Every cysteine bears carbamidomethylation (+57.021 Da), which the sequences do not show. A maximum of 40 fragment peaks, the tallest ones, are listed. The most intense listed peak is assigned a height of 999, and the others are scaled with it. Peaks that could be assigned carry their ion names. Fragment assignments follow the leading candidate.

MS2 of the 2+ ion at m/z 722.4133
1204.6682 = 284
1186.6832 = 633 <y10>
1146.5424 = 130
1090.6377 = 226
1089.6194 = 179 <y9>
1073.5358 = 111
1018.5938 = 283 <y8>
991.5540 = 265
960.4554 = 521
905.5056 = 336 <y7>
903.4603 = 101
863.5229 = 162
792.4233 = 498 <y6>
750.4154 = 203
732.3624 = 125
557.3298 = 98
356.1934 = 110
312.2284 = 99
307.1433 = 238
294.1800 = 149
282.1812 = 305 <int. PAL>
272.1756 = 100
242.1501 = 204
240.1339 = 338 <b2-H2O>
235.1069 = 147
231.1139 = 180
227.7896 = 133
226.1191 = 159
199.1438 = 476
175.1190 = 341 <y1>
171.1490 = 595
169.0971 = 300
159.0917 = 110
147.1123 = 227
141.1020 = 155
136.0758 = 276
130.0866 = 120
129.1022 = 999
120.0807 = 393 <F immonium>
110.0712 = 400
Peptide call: EKPALIFEVLER [confident]
Modifications: none | Formula: C67H110N16O19 | Calculated mass: 1442.8133 Da | Error: -0.9 ppm | Backbone bonds with an ion: 6 of 11 | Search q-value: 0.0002 | Protein: RNA polymerase II-associated protein 3 (Rpap3, Q9D706) | Residues: 601-612 | Species: Mus musculus
Likely co-fragmented peptide: LQNVQIALDYLR, charge 2, m/z 723.41; its peaks: 242.1501 -> b2, 356.1934 -> b3, 750.4154 -> y6, 991.5540 -> y8, 1204.6682 -> y10

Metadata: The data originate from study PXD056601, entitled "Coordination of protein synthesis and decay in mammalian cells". The sample is from Mus musculus. Digestion protease: trypsin. Acquired on Orbitrap Exploris 480 with HCD.